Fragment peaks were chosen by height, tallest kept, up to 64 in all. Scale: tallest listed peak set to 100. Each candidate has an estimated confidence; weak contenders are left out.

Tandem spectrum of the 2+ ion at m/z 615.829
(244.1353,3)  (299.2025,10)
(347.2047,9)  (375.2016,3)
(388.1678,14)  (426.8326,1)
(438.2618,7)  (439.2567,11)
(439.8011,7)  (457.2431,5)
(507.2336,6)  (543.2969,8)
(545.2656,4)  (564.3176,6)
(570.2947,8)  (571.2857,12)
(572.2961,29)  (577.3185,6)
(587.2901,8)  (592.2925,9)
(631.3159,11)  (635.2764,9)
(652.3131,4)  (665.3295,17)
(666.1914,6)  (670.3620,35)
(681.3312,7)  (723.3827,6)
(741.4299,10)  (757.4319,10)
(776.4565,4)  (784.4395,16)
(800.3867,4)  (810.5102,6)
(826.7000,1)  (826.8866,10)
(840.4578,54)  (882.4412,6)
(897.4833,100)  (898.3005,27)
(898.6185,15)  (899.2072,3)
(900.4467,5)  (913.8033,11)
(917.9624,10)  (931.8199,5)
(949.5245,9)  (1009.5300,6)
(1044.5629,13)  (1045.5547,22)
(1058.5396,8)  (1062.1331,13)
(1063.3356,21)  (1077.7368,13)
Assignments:
- 457.2431: y3
- 571.2857: y4
- 670.3620: y5
- 840.4578: y7
- 897.4833: y8
- 1044.5629: y9
- 543.2969: b6-H2O
- 375.2016: internal FGGL
Proposed sequence: SVFGGLVNYFK
Est. probability: 99%
Alternatives: none in contention
Mods: none | Matched intensity: 35% | Cleavages seen: 6 of 10 | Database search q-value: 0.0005 | Protein: Synaptosomal-associated protein 29 (SNAP29, O95721) | Protein's organism: Homo sapiens | Observed mass: 1229.643 Da

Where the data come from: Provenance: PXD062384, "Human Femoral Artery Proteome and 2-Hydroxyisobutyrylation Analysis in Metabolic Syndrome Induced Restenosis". Sampled organism(s): Homo sapiens. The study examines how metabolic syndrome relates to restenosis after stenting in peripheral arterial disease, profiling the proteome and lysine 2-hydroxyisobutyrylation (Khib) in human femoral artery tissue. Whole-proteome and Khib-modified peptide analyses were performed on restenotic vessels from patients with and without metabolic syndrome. Peptides were produced with trypsin as the protease. Spectra from timsTOF Pro. Fragment m/z values are singly charged equivalents where a charge could be assigned, and as recorded otherwise.